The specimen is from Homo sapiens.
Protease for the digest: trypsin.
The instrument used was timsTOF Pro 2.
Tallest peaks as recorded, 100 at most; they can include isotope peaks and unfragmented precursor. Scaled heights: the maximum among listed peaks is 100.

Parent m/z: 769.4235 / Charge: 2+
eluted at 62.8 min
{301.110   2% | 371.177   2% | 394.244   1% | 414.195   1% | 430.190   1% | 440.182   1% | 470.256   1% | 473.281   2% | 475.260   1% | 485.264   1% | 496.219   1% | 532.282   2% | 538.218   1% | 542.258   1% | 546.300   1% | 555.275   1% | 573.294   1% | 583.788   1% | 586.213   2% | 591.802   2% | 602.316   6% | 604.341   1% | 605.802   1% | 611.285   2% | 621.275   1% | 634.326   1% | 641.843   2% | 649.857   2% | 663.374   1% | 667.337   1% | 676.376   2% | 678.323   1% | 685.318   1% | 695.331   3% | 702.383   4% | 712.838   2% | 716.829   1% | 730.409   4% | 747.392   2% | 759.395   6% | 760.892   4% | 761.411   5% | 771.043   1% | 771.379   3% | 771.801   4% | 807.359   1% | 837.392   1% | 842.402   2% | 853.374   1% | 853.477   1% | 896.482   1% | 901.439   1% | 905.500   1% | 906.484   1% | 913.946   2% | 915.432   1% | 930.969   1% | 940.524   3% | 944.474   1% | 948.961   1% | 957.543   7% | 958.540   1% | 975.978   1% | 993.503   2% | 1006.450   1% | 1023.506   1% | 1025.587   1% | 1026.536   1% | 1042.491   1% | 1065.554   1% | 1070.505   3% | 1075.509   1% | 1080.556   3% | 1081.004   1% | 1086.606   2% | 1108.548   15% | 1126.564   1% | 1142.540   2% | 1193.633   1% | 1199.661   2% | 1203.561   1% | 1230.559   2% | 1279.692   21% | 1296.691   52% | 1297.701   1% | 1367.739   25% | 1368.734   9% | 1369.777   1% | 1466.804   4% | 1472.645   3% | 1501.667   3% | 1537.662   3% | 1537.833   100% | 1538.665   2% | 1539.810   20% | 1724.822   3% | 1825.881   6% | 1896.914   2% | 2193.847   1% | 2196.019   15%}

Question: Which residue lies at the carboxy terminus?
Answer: R (arginine).

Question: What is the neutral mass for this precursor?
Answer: 1536.832 Da [(m/z − 1.00728) × 2].

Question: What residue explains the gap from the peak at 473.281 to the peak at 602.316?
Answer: The distance between the peaks is 129.035, which fits the residue mass of glutamate (E), 129.043.

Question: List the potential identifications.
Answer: AVAPNQNLKEQGLR (firm, 99%)

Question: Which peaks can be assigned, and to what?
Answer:
- 1537.833: p
- 1296.691: y11
- 1367.739: y12
- 1279.692: y11-NH3
- 1368.734: y12 13C
- 957.543: y8
- 602.316: y5
- 1466.804: y13
- 730.409: y6
- 695.331: b7
- 940.524: y8-NH3
- 473.281: y4
- 1199.661: y10
- 591.802: y10-NH3^2
- 1065.554: b10
- 678.323: b7-NH3
- 958.540: y8 13C
- 1297.701: y11 13C
- 1193.633: b11

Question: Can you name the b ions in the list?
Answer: b7, b10 and b11.

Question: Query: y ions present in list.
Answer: y4, y5, y6, y8, y10, y11, y12 and y13.

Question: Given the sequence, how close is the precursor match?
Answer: Calculation gives m/z 769.4259, hence an error of -3.1 ppm.